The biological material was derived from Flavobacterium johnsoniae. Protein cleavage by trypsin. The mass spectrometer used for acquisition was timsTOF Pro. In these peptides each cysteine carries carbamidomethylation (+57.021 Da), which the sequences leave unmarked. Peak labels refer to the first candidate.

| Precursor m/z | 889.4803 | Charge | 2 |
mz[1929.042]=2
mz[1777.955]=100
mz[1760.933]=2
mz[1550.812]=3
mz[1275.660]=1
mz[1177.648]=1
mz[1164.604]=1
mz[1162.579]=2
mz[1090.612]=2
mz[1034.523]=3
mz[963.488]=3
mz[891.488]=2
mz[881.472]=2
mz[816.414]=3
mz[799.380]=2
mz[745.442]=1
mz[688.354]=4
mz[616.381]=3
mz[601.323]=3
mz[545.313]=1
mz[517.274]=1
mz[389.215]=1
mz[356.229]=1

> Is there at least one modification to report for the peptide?
Modifications to report: none.

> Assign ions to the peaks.
601.323: y5, 688.354: y6 +S, 816.414: y7 +Q, 963.488: y8 +F, 1034.523: y9 +A, 1162.579: y10 +Q, 1275.660: y11 +L, 1550.812: y13 +QF, 356.229: b3 +VKQ, 616.381: b5 +FL, 1090.612: b9, 1177.648: b10 +S, 799.380: y7-NH3, 1777.955: precursor

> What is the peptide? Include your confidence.
1. VKQFLQAFQSPEVEK	0.99

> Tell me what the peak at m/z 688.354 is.
m/z 688.354 corresponds to y6, i.e. the last 6 residues (SPEVEK), charge 1+.